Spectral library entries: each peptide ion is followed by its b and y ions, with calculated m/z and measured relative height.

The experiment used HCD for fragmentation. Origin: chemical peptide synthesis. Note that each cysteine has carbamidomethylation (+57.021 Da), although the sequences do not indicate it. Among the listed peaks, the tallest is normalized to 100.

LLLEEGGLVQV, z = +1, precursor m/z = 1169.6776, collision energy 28
227.175	14	b2
246.145	20	y2
340.259	11	b3
345.213	11	y3
469.302	16	b4
572.340	10	y6
598.345	16	b5
655.366	10	b6
701.383	10	y7
712.388	97	b7
825.472	100	b8
830.425	9	y8
924.540	58	b9
943.509	4	y9
1052.599	19	b10

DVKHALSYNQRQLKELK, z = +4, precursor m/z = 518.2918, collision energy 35
147.113	48	y1
215.103	12	b2
240.632	18	b4(2+)
260.197	49	y2
276.150	14	b5(2+)
332.692	7	b6(2+)
343.198	3	b3
376.208	4	b7(2+)
386.231	2	y9(3+)
389.239	13	y3
438.230	2	b11(3+)
440.586	5	y10(3+)
457.793	2	y7(2+)
469.597	4	y11(3+)
480.257	19	b4
480.916	3	b12(3+)
507.291	4	y12(3+)
517.334	6	y4
518.611	7	b13(3+)
521.822	6	y8(2+)
530.970	2	y13(3+)
551.294	41	b5
561.309	5	b14(3+)
576.657	49	y14(3+)
578.844	27	y9(2+)
604.323	9	b15(3+)
619.355	32	y15(3+)
642.018	4	b16(3+)
652.378	7	y16(3+)
656.841	4	b11(2+)
660.375	23	y10(2+)
664.378	8	b6
703.891	100	y11(2+)
720.871	7	b12(2+)
751.410	7	b7
760.433	25	y12(2+)
777.413	8	b13(2+)
795.952	20	y13(2+)
841.460	2	b14(2+)
864.481	8	y14(2+)

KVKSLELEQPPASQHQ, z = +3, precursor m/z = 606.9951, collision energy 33
147.076	29	y1
228.171	6	b2
284.135	27	y2
334.162	26	y6(2+)
343.216	3	b6(2+)
356.266	5	b3
382.688	100	y7(2+)
399.758	6	b7(2+)
412.194	3	y3
464.279	10	b8(2+)
499.226	12	y4
528.308	11	b9(2+)
556.382	5	b5
570.263	11	y5
576.835	2	b10(2+)
667.316	60	y6
685.424	15	b6
732.360	1	y13(2+)
764.369	98	y7
798.508	12	b7
927.551	15	b8
1021.470	1	y9
1055.609	14	b9

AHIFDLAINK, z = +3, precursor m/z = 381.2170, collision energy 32
147.113	73	y1
209.103	100	b2
261.156	74	y2
322.187	63	b3
374.240	31	y3
445.277	29	y4
584.283	58	b5

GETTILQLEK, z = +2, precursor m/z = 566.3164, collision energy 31
147.113	56	y1
187.071	56	b2
276.155	13	y2
288.119	13	b3
315.695	7	y5(2+)
372.237	6	y6(2+)
389.239	29	y3
422.761	8	y7(2+)
502.251	13	b5
517.298	35	y4
630.382	100	y5
743.466	61	y6
844.514	48	y7
945.562	36	y8

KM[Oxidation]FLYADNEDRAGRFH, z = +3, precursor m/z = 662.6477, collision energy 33
156.077	46	y1
276.138	15	b2
303.145	12	y2
372.207	34	y6(2+)
423.206	4	b3
429.720	21	y7(2+)
494.241	3	y8(2+)
516.268	6	y4
536.290	2	b4
551.263	84	y9(2+)
587.305	10	y5
608.776	11	y10(2+)
644.295	33	y11(2+)
699.353	2	b5
725.827	71	y12(2+)
743.406	11	y6
782.369	53	y13(2+)
842.399	2	b14(2+)
855.903	100	y14(2+)
885.417	5	b7
929.420	11	y15(2+)

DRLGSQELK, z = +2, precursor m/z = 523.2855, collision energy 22
147.113	21	y1
260.197	68	y2
272.135	3	b2
389.239	2	y3
393.691	7	b7(2+)
450.233	4	b8(2+)
465.772	100	y8(2+)
604.330	2	y5
657.331	5	b6
774.436	5	y7
786.374	59	b7
899.458	31	b8

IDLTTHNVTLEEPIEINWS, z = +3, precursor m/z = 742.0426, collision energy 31
229.118	84	b2
292.129	26	y2
341.182	23	b6(2+)
342.202	15	b3
406.172	26	y3
498.261	36	b9(2+)
681.357	25	b6
795.400	69	b7
858.436	55	y7
894.468	100	b8
995.516	95	b9
1108.600	57	b10
1237.642	73	b11
1366.685	52	b12

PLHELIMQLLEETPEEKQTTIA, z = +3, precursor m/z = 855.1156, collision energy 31
203.139	50	y2
211.144	3	b2
348.203	11	b3
417.731	4	b7(2+)
477.246	24	b4
481.760	100	b8(2+)
508.767	29	y9(2+)
538.302	85	b9(2+)
559.290	4	y10(2+)
590.330	40	b5
594.844	30	b10(2+)
659.365	35	b11(2+)
661.388	5	y6
703.414	74	b6
723.887	27	b12(2+)
774.411	27	b13(2+)
790.430	9	y7
834.454	39	b7
865.446	5	y15(2+)
951.979	4	b16(2+)
962.513	86	b8
1016.526	84	y9
1075.597	85	b9
1080.056	15	b18(2+)
1117.573	13	y10
1130.580	12	b19(2+)
1181.104	10	b20(2+)
1188.681	34	b10
1246.616	8	y11
1317.724	20	b11
1446.766	11	b12
1547.814	11	b13

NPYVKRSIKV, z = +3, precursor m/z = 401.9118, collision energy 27
118.086	5	y1
212.103	2	b2
246.181	4	y2
301.703	2	y5(2+)
359.265	1	y3
365.750	5	y6(2+)
375.166	1	b3
415.285	13	y7(2+)
446.297	2	y4
474.235	1	b4
479.777	1	b8(2+)
496.816	55	y8(2+)
543.825	5	b9(2+)
545.343	100	y9(2+)
602.398	1	y5
730.493	5	y6
829.562	3	y7
992.625	2	y8

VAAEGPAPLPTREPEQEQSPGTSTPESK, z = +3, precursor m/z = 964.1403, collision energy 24
147.113	2	y1
171.113	42	b2
234.145	14	y2
242.150	45	b3
363.187	1	y3
371.193	49	b4
428.214	41	b5
452.225	24	y9(2+)
460.240	50	y4
495.741	7	y10(2+)
525.267	8	b6
559.770	2	y11(2+)
561.288	8	y5
580.825	1	b12(2+)
596.304	54	b7
624.291	2	y12(2+)
645.346	5	b13(2+)
648.320	8	y6
688.320	5	y13(2+)
693.357	2	b8
693.872	1	b14(2+)
749.368	3	y7
758.394	5	b15(2+)
801.368	15	y15(2+)
806.441	25	b9
822.423	24	b16(2+)
886.944	11	b17(2+)
903.442	69	y9
943.940	4	y17(2+)
950.974	16	b18(2+)
990.474	29	y10
994.490	24	b19(2+)
1004.541	1	b11
1042.990	50	y19(2+)
1099.532	4	y20(2+)
1118.532	9	y11
1122.051	2	b22(2+)
1148.059	100	y21(2+)
1160.642	1	b12
1165.567	1	b23(2+)
1183.577	7	y22(2+)
1216.090	2	b24(2+)
1232.104	65	y23(2+)
1247.575	6	y12
1260.614	57	y24(2+)
1289.685	6	b13
1325.136	10	y25(2+)
1329.138	1	b26(2+)
1360.654	8	y26(2+)
1375.634	2	y13
1396.173	2	y27(2+)
1515.780	2	b15
1601.729	1	y15
1772.881	1	b17